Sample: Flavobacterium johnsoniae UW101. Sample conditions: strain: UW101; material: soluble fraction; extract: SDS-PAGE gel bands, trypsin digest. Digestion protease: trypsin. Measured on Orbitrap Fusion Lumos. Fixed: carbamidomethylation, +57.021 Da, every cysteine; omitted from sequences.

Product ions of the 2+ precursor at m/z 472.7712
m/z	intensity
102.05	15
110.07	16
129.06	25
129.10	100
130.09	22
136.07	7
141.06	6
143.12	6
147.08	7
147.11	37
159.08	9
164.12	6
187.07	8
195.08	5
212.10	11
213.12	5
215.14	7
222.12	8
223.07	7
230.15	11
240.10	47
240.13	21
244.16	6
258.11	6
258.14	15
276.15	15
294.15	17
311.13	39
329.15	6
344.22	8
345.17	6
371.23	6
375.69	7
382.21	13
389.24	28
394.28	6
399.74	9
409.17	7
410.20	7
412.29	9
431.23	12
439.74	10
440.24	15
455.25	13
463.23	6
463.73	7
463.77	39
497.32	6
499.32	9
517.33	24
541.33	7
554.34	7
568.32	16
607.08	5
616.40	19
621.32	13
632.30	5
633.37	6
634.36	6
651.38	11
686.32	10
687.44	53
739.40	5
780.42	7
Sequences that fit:
- EQAVKIEK (99%)
Modifications: none | Formula: C41H73N11O14 | Calculated mass: 943.5338 Da | Bonds covered: 6 of 7 | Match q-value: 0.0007 | From protein: cytochrome-c oxidase (Fjoh_2537, A5FGW0) | Species: Flavobacterium johnsoniae | Measured neutral mass: 943.528 Da | Order not fixed by the main ion series: E1-Q2
Annotation:
102.05	15	a1+
110.07	16	n/a
129.06	25	n/a
129.10	100	y1-H2O+
130.09	22	y1-NH3+
136.07	7	n/a
141.06	6	n/a
143.12	6	n/a
147.08	7	n/a
147.11	37	y1+
159.08	9	n/a
164.12	6	n/a
187.07	8	n/a
195.08	5	n/a
212.10	11	n/a
213.12	5	n/a
215.14	7	n/a
222.12	8	n/a
223.07	7	n/a
230.15	11	n/a
240.10	47	b2-H2O+
240.13	21	n/a
244.16	6	n/a
258.11	6	b2+
258.14	15	y2-H2O+
276.15	15	y2+
294.15	17	n/a
311.13	39	b3-H2O+
329.15	6	b3+
344.22	8	y6++
345.17	6	n/a
371.23	6	y3-H2O+
375.69	7	n/a
382.21	13	n/a
389.24	28	y3+
394.28	6	n/a
399.74	9	y7-NH3++
409.17	7	n/a
410.20	7	b4-H2O+
412.29	9	int. AVKI
431.23	12	n/a
439.74	10	n/a
440.24	15	n/a
455.25	13	n/a
463.23	6	n/a
463.73	7	n/a
463.77	39	precursor-H2O++
497.32	6	n/a
499.32	9	y4-H2O+
517.33	24	y4+
541.33	7	n/a
554.34	7	n/a
568.32	16	n/a
607.08	5	n/a
616.40	19	y5+
621.32	13	n/a
632.30	5	n/a
633.37	6	n/a
634.36	6	n/a
651.38	11	b6-H2O+
686.32	10	n/a
687.44	53	y6+
739.40	5	n/a
780.42	7	b7-H2O+